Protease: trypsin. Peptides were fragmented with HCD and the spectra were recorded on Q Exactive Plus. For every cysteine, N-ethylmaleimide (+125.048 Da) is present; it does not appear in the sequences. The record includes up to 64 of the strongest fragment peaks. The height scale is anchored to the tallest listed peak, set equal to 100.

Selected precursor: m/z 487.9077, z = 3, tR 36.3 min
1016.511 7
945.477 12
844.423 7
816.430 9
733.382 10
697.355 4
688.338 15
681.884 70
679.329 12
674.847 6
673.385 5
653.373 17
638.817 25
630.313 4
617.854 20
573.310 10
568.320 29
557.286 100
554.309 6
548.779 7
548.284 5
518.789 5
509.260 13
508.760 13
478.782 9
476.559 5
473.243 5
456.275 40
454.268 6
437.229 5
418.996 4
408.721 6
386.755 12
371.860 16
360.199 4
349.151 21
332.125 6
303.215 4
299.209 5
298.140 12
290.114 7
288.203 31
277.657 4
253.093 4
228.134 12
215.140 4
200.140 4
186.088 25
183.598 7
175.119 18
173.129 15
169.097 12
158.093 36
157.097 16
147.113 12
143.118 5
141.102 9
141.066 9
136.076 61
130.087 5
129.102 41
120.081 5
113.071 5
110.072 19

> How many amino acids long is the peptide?
Peptide length = 13 residues.

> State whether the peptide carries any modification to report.
No modification to report.

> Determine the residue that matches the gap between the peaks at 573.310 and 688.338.
Spacing 115.028 -> aspartate (D), residue mass 115.027.

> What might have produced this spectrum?
1) NAYPAEKDNVNAR (99%)

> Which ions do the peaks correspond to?
175.119 → y1
360.199 → y3
573.310 → y5
688.338 → y6
816.430 → y7
408.721 → y7++
945.477 → y8
473.243 → y8++
1016.511 → y9
508.760 → y9++
557.286 → y10++
371.860 → y10+++
638.817 → y11++
186.088 → b2
349.151 → b3
548.284 → y10-H2O++
548.779 → y10-NH3++
332.125 → b3-NH3
158.093 → a2
141.102 → PA-CO internal
169.097 → PA internal
298.140 → PAE internal
136.076 → imm Y
509.260 → y9++ isotope